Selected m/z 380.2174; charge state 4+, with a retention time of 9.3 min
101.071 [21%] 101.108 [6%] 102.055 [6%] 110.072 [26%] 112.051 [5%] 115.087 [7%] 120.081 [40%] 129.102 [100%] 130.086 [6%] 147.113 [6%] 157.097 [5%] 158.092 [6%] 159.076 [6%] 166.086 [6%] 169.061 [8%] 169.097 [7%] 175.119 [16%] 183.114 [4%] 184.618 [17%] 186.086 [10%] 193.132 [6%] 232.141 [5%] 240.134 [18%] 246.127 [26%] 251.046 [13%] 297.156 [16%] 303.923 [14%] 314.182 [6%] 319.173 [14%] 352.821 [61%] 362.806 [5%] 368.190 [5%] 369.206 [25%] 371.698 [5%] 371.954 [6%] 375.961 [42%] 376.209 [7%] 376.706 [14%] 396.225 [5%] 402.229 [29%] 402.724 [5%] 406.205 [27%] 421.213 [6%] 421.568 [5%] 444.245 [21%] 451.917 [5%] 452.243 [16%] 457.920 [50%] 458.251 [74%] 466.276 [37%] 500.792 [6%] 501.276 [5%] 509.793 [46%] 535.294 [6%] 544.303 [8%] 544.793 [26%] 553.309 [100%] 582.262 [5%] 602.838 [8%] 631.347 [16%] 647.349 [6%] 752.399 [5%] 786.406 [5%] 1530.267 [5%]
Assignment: KQGVSSKRLQSSGR (very strong)
PTMs: none | Chemical formula: C61H112N24O21 | Matched intensity: 58% | Backbone bonds with an ion: 11 of 13 | From protein: Probable C-mannosyltransferase DPY19L2 (DPY19L2, Q6NUT2) | Neutral mass: 1516.840 Da | Order taken from the database: K1-Q2, L9-Q10
Annotation: y1 at 175.12, y2 at 232.14, y3 at 319.17, y4 at 406.21, y6 at 647.35, y7^2 at 402.23, y8^2 at 466.28, y9^2 at 509.79, y10^2 at 553.31, y10^3 at 369.21, y11^2 at 602.84, y12^2 at 631.35, b3 at 314.18, y1-17 at 158.09, y9-18^2 at 500.79, y9-17^2 at 501.28, y10-18^2 at 544.30, y10-17^2 at 544.79, b2-17 at 240.13, b2-18^2 at 120.08, b3-17 at 297.16, b4-17 at 396.23, a1 at 101.11, parent-17^4 at 375.96, int. GV-28 at 129.10, int. GV at 157.10, int. QG at 186.09, imm Q at 101.07, parent-17^4 isotope at 376.21

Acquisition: The specimen is from Homo sapiens. Sample conditions: material: ejaculated spermatozoa. Proteolysis: trypsin. Which fragmentation method? HCD.